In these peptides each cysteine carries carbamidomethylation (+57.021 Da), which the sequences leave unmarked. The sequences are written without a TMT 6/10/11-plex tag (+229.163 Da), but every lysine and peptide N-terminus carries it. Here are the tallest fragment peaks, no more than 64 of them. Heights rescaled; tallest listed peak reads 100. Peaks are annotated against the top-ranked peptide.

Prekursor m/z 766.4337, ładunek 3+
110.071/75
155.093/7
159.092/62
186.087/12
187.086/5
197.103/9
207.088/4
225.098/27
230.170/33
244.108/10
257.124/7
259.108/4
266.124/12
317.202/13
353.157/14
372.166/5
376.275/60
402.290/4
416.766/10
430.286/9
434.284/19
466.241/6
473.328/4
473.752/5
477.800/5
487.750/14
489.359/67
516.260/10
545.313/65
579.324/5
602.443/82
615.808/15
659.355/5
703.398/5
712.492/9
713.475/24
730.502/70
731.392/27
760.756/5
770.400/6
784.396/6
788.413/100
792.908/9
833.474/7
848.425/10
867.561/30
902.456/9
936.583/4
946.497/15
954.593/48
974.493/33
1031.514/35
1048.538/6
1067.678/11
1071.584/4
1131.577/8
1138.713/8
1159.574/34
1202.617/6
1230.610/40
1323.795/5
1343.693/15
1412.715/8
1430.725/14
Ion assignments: y1 (376.275), y2 (489.359), y3 (602.443), y4 (730.502), y5 (867.561), y5^2+ (434.284), y6 (954.593), y6^2+ (477.800), y7 (1067.678), y8 (1138.713), y10 (1323.795), b1 (317.202), b2 (430.286), b3 (545.313), b4 (731.392), b5 (788.413), b6 (974.493), b7 (1031.514), b8 (1159.574), b9 (1230.610), b10 (1343.693), b11 (1430.725), b12^2+ (784.396), b13^2+ (848.425), y4-H2O (712.492), y4-NH3 (713.475), y6-H2O (936.583), b5-H2O (770.400), b11-H2O (1412.715), a2 (402.290), a4 (703.398), a6 (946.497), a8 (1131.577), a9 (1202.617), precursor-NH3^3+ (760.756), internal-GQ (186.087), internal-SH-CO (197.103), internal-SH-H2O (207.088), internal-SH (225.098), internal-WG (244.108), internal-GQA (257.124), internal-HQ (266.124), internal-SHQ (353.157), internal-WGQ (372.166), internal-ISHQ (466.241), imm. H (110.071), imm. W (159.092), whole tag (230.170)
Putative peptide: SLDWGWGQAISHQLLK
Confidence: confident, 99%
PTMs: only the fixed ones
Calculated mass: 2296.2734 Da
Share of listed intensity explained: 91%
Bonds covered: 15 of 15
Protein match: Meprin A subunit alpha (Mep1a, P28825)
Precursor neutral mass: 2296.279 Da
Residues the ladder does not order: none

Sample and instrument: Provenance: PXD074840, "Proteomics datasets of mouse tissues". Source species: Mus musculus. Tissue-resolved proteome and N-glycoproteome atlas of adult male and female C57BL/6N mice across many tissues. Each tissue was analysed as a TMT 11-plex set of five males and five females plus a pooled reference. Experimental condition: strain: C57BL/6N; sex: male and female mixed in TMT set. Enzyme: trypsin. The instrument was Orbitrap Exploris 240, and the fragmentation method was HCD.